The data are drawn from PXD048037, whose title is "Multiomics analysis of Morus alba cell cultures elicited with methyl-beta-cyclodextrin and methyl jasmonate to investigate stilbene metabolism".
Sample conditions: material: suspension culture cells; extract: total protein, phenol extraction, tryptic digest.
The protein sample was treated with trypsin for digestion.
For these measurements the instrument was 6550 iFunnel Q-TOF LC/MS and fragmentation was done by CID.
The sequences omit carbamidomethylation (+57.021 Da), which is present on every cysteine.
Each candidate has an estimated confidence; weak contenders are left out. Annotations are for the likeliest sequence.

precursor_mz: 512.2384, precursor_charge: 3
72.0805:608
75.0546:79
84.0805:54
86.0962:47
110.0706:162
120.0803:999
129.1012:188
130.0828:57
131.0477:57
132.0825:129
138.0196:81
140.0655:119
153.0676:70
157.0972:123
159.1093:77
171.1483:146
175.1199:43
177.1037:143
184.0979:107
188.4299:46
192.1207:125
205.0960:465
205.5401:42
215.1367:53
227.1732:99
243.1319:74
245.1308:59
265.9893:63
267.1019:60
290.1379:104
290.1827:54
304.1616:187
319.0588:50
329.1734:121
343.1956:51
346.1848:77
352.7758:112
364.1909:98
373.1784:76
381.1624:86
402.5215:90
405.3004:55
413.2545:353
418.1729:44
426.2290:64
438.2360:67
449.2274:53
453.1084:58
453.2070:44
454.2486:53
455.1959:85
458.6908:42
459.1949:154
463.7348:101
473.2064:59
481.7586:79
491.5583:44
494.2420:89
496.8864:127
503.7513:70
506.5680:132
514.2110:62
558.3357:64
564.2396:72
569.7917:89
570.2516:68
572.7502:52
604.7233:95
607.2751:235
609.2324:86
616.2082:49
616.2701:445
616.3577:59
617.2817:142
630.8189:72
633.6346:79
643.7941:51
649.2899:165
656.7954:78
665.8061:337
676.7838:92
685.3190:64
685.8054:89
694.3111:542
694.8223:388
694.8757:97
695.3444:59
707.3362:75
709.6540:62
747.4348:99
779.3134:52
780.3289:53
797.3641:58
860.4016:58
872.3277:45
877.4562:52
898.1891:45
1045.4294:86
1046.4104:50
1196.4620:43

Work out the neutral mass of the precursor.
Taking the proton mass 1.00728 off the m/z and then multiplying by 3 gives 1533.693 Da.

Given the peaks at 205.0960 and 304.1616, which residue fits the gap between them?
The gap amounts to 99.0656; the matching residue is valine (V) at residue mass 99.0684.

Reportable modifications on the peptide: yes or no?
No, none to report.

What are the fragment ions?
72.0805 -> Imm-V | 110.0706 -> Imm-H | 120.0803 -> Imm-F | 129.1012 -> internal GV-CO | 157.0972 -> internal GV | 175.1199 -> y1 | 177.1037 -> a2 | 205.0960 -> b2 | 304.1616 -> b3 | 343.1956 -> internal GVSV | 373.1784 -> b4-H2O | 381.1624 -> y6-H2O^2 | 453.2070 -> internal SVEH | 458.6908 -> y7^2 | 459.1949 -> y3-NH3 | 506.5680 -> prec-NH3^3 | 514.2110 -> y8-H2O^2 | 564.2396 -> y9-NH3^2 | 572.7502 -> y9^2 | 607.2751 -> y10-H2O^2 | 616.2701 -> y10^2 | 656.7954 -> y11-H2O^2 | 665.8061 -> y11^2 | 685.3190 -> y12-H2O^2 | 685.8054 -> y12-NH3^2 | 694.3111 -> y12^2 | 779.3134 -> y6 | 1045.4294 -> y8

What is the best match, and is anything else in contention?
FGVSVEHTDSWDR
Match probability: 0.99
Competing matches: -